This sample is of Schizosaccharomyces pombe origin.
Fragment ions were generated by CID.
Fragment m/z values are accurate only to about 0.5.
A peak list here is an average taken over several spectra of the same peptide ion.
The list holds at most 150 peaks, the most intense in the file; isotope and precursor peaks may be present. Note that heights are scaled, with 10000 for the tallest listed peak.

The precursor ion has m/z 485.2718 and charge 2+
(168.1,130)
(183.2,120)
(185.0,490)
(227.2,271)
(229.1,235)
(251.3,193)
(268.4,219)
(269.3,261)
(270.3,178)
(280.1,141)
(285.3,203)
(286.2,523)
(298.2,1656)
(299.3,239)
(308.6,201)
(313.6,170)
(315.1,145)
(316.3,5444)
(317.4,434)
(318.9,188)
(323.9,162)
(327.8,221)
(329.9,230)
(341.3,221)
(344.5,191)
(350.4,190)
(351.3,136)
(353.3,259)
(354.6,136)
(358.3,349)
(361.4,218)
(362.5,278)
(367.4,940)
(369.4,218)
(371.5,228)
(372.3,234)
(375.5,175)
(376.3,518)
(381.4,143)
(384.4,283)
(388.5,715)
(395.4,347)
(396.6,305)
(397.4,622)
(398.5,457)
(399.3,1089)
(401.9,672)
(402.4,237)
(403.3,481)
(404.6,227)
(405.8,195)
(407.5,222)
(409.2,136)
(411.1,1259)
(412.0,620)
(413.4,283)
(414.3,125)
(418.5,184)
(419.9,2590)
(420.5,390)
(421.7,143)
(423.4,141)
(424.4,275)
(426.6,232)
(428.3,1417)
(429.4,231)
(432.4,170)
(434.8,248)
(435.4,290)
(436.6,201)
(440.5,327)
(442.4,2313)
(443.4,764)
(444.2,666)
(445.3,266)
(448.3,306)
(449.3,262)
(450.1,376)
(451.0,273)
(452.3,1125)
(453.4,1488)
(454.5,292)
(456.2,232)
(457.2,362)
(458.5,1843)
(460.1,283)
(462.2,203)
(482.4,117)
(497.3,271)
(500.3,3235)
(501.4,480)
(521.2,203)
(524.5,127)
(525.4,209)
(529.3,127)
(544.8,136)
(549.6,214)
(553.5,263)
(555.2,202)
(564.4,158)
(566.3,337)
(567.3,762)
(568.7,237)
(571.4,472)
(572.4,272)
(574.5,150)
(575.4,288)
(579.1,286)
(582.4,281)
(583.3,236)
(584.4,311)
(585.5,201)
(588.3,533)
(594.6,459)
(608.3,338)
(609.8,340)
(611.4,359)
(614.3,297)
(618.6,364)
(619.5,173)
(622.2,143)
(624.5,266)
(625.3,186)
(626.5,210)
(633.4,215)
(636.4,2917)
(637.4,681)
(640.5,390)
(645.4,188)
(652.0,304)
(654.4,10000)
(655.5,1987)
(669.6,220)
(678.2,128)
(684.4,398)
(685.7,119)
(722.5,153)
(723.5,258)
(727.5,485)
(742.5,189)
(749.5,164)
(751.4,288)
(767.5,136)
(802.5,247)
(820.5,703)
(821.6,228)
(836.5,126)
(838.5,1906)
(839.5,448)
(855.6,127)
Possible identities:
* ERLAPSPSL | high, 99%
Mods: none
Monoisotopic mass: 968.5291 Da
Explained intensity: 48%
Backbone bonds with an ion: 7 of 8
Order taken from the database: E1-R2
Labelled peaks: y3 316.3 | y4 403.3 | y5 500.3 | y6 571.4 | y7 684.4 | b2 286.2 | b3 399.3 | b5 567.3 | b6 654.4 | b7 751.4 | b8 838.5 | b8(2+) 419.9 | y3-18 298.2 | b4-18 452.3 | b6-18 636.4 | b7-18(2+) 367.4 | b8-18 820.5 | y5 iso1 501.4 | b6 iso1 655.5 | b8-18 iso1 821.6 | b8 iso1 839.5